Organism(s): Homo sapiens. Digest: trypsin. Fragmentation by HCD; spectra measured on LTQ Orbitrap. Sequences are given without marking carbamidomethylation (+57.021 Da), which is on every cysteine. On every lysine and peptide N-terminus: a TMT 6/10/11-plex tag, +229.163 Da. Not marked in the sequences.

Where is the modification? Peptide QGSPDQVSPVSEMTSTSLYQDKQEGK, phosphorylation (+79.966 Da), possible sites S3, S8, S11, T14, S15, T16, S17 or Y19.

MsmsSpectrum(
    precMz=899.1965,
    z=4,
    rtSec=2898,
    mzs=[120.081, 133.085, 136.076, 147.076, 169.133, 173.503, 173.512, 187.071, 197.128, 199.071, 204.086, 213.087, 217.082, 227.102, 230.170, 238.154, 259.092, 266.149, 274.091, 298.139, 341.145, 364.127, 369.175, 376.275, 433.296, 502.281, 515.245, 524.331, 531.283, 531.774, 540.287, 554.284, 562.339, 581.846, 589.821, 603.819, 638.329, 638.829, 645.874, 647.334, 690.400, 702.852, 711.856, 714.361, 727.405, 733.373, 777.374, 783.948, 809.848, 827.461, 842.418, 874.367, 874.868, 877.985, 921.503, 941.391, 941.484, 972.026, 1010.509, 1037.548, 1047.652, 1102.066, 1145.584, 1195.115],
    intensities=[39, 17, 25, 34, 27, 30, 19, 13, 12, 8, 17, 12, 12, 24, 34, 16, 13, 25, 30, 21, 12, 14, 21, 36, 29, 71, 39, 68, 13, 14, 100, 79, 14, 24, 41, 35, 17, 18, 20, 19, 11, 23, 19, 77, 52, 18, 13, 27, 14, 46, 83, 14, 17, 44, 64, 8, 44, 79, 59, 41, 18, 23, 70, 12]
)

The signal assigned to y16 2+ at 1145.584 and y17 2+ at 1195.115 is compatible with S8 and not with S11. Compatible with b3 at 502.281, b5 at 714.361 and b6 at 842.418: S8. Not compatible: S3. Localization to S8 is in line with y13 2+ at 972.026, y14 2+ at 1037.548 and y16 2+ at 1145.584; localization to T14 is not. The answer is S8, corresponding to QGSPDQVS(ph)PVSEMTSTSLYQDKQEGK.

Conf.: firm, 99%
Identified fragments: 376.275 is y1 | 433.296 is y2 | 562.339 is y3 | 690.400 is y4 | 1047.652 is y5 | 524.331 is y5 2+ | 581.846 is y6 2+ | 645.874 is y7 2+ | 727.405 is y8 2+ | 783.948 is y9 2+ | 827.461 is y10 2+ | 877.985 is y11 2+ | 921.503 is y12 2+ | 972.026 is y13 2+ | 1037.548 is y14 2+ | 1102.066 is y15 2+ | 1145.584 is y16 2+ | 1195.115 is y17 2+ | 502.281 is b3 | 714.361 is b5 | 842.418 is b6 | 941.484 is b7 | 1010.509 is b8-H3PO4 | 169.133 is int. PV-CO | 187.071 is int. EG | 197.128 is int. PV | 199.071 is int. SE-H2O | 213.087 is int. PD | 217.082 is int. SE | 341.145 is int. PDQ | 364.127 is int. VS(ph)P | 136.076 is Imm-Y | 230.170 is intact tag